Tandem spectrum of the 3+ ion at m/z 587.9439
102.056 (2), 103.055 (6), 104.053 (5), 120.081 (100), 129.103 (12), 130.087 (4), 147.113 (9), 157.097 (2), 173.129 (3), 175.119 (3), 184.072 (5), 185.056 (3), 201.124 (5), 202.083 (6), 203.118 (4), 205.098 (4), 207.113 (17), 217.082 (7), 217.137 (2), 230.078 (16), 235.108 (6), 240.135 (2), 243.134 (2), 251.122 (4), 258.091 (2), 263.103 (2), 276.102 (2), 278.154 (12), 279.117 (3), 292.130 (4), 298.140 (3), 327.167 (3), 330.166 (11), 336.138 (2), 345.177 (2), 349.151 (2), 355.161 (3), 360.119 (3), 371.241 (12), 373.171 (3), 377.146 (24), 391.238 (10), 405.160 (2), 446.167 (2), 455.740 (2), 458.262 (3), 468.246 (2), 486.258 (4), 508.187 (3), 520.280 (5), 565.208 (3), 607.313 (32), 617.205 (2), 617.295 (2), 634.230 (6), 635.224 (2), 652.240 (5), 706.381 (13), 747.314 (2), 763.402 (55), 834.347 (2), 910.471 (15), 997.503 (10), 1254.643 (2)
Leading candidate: NDFMGSLSFGVSELMK
Match confidence: near certain
Chemical formula: C77H120N18O25S2; Error: -0.8 ppm; Observed mass: 1760.810 Da
Explained peaks: 102.056 (Imm-E), 104.053 (Imm-M), 120.081 (Imm-F), 129.103 (y1-H2O), 130.087 (y1-NH3), 147.113 (y1), 157.097 (internal GV), 173.129 (internal SL-CO), 201.124 (internal SL), 202.083 (a2), 205.098 (internal FG), 207.113 (internal SF-CO), 217.082 (internal SE), 230.078 (b2), 235.108 (internal SF), 243.134 (internal EL), 251.122 (internal FM-CO), 258.091 (internal MGS-H2O), 263.103 (internal DF), 276.102 (internal MGS), 278.154 (y2), 279.117 (internal FM), 292.130 (internal SFG), 330.166 (internal SEL), 336.138 (internal FMG), 345.177 (y6-NH3++), 349.151 (a3), 360.119 (b3-NH3), 373.171 (internal GVSE), 377.146 (b3), 391.238 (y3), 455.740 (y8++), 508.187 (b4), 520.280 (y4), 565.208 (b5), 607.313 (y5), 634.230 (b6-H2O), 652.240 (b6), 706.381 (y6), 747.314 (b7-H2O), 763.402 (y7), 834.347 (b8-H2O), 910.471 (y8), 997.503 (y9), 1254.643 (y12)

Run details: Sample species: Homo sapiens. Sample conditions: material: kidney tissue; method: LC-MS/MS, Q Exactive HF. The peptides come from proteins digested with trypsin. Peptide fragmentation: HCD.